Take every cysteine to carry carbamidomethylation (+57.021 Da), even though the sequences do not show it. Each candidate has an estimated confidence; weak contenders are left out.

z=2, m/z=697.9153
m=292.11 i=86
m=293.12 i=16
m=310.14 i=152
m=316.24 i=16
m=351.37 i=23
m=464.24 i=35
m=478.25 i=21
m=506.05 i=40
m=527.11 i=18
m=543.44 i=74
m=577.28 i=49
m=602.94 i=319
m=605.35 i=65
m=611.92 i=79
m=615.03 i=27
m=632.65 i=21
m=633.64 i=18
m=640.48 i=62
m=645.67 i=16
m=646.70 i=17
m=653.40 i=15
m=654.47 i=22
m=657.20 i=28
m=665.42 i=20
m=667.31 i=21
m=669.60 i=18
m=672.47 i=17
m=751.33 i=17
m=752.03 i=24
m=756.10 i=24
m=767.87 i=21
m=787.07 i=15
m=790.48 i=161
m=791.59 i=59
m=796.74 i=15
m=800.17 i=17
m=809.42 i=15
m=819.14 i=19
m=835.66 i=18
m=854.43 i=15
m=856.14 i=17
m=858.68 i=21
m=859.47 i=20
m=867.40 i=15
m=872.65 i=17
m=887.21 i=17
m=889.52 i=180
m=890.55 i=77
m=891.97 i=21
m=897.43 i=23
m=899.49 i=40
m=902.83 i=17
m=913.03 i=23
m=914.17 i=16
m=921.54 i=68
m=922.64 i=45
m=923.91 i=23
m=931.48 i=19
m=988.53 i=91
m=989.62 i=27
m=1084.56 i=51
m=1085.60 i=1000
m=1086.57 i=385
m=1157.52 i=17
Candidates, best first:
1. DGHPVVVNILIGR[Label:13C(6)]: very high
Precursor mass error: +1.7 ppm | Backbone bonds with an ion: 7 of 12 | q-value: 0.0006 | Protein match: 2-hydroxyacyl-CoA lyase 2 (ILVBL, A1L0T0) | Measured neutral mass: 1393.816 Da | Residues whose order the peaks leave open: V7-I9, L10-R13
Ion assignments:
- b3-H2O, 292.11
- b3, 310.14
- y4, 464.24
- a5, 478.25
- b5, 506.05
- y10^2, 543.44
- b6, 605.35
- y11^2, 611.92
- y12^2, 640.48
- y7, 790.48
- y7+i, 791.59
- y8, 889.52
- y8+i, 890.55
- y9, 988.53
- y9+i, 989.62
- y10, 1085.60
- y10+i, 1086.57

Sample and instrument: The sample originates from Homo sapiens. Sample conditions: strain: RPE-1; material: cell lysate; extract: GFP nanotrap immunoprecipitation; silac channels: GFP (light), GFP-SNX3 (medium), GFP-SNX12 (heavy). Digested with trypsin. The instrument was LTQ Orbitrap Velos, and the fragmentation method was CID. MS2 resolution: low (0.5 m/z tolerance).